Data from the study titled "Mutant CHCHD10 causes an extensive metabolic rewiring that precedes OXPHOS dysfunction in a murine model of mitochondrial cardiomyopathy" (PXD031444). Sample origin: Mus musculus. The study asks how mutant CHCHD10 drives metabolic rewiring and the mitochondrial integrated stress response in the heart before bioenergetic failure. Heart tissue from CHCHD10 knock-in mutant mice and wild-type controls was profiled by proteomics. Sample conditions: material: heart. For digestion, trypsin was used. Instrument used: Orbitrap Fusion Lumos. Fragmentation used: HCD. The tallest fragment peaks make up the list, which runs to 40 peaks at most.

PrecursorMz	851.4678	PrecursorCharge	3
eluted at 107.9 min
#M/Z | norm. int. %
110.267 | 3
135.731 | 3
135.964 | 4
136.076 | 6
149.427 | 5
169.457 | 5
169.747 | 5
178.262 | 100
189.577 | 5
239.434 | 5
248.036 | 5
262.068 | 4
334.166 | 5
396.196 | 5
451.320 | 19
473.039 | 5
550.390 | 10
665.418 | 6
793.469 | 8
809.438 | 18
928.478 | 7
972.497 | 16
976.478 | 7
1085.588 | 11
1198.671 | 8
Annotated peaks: y1 451.32, y2 550.39, y3 665.42, y5 793.47, b4 809.44, b5 972.50, b6 1085.59, b7 1198.67, Y immonium 136.08
Peptide call: (+304.21)-FIEDYLLPDTTFGADVK(+304.21) [almost certain]
Theoretical neutral mass: 2551.3707 Da